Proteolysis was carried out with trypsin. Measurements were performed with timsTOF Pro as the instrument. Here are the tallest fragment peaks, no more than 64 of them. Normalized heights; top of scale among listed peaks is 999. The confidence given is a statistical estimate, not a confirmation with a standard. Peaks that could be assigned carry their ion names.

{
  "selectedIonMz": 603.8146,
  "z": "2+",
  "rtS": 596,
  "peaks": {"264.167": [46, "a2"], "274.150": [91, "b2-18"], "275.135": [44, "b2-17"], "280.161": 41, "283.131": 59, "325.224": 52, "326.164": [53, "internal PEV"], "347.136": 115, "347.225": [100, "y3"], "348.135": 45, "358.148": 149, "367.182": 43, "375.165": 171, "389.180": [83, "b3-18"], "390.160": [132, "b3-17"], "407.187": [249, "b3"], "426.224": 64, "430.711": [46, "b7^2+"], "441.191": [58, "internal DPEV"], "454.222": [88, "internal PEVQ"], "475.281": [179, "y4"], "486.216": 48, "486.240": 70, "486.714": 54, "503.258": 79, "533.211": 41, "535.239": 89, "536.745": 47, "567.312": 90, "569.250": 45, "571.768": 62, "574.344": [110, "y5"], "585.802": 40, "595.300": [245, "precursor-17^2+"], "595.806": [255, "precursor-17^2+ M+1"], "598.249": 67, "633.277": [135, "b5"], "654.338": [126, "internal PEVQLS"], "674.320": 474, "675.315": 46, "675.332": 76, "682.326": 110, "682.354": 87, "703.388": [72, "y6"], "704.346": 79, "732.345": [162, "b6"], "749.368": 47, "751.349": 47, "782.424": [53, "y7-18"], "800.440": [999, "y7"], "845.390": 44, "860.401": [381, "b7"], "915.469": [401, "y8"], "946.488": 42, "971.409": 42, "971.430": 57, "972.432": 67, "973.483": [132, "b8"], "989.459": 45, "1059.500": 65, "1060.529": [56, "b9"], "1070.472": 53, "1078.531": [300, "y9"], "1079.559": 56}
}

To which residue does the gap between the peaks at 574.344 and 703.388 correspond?
gap=129.044; residue=glutamate (E); residue mass=129.043

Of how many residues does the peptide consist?
10 residues.

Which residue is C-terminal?
K (lysine).

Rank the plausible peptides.
KYDPEVQLSK [0.99]

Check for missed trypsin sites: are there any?
After K1; 1 in total.

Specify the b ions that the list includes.
b3, b5, b6, b7, b8 and b9.

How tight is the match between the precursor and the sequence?
Theoretical m/z = 603.8219, thus error = -12.1 ppm.